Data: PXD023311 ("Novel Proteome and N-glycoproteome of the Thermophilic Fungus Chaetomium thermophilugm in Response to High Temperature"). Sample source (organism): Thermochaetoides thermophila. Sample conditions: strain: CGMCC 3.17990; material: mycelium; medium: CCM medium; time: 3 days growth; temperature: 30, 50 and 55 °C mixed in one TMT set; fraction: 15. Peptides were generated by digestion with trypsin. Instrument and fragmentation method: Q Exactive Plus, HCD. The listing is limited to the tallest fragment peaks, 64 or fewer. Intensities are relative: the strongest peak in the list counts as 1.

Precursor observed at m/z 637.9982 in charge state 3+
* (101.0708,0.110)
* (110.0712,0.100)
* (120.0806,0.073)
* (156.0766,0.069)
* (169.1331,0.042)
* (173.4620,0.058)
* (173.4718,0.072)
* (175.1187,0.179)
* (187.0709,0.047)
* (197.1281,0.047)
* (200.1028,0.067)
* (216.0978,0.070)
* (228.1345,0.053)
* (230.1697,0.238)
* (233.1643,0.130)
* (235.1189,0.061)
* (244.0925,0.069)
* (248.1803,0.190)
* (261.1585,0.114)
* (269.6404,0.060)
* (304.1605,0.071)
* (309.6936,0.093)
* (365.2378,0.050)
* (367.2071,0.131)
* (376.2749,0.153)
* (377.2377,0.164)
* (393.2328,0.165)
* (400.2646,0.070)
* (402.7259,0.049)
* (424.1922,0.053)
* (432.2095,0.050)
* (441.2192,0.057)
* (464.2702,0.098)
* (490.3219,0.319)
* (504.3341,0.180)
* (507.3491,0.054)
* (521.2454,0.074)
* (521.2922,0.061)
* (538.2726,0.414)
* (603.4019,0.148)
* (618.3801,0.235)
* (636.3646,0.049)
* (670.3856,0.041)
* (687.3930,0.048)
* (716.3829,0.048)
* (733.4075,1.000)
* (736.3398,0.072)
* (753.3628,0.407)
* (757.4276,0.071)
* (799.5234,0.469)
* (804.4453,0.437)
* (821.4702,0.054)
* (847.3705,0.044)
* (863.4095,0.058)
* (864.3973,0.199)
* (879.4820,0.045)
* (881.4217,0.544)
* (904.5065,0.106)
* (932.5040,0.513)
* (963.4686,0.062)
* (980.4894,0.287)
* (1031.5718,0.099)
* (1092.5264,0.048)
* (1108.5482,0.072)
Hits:
1) (+229.16)-FLQDAQVQNTPHER (99%)
Formula: C80[13C]4H131N24[15N]O26
Theoretical neutral mass: 1910.9802 Da
Precursor mass error: -3.9 ppm
Share of listed intensity explained: 69%
Bond coverage: 12 of 13
Neutral mass: 1910.973 Da
Order not shown by the fragments: N9-T10
Fragment annotation: 101.0708: imm Q, 110.0712: imm H, 120.0806: imm F, 175.1187: y1, 187.0709: int. DA, 200.1028: int. AQ, 216.0978: int. NT, 228.1345: int. QV, 230.1697: tag ion, 235.1189: int. PH, 244.0925: int. QD, 269.6404: y4 2+, 304.1605: y2, 377.2377: b1, 424.1922: y3-NH3, 432.2095: y7-H2O 2+, 441.2192: y3, 490.3219: b2, 521.2454: y4-NH3, 538.2726: y4, 618.3801: b3, 716.3829: b4-NH3, 733.4075: b4, 736.3398: y6-NH3, 753.3628: y6, 804.4453: b5, 863.4095: y7-H2O, 864.3973: y7-NH3, 881.4217: y7, 904.5065: a6, 932.5040: b6, 963.4686: y8-NH3, 980.4894: y8, 1031.5718: b7, 1108.5482: y9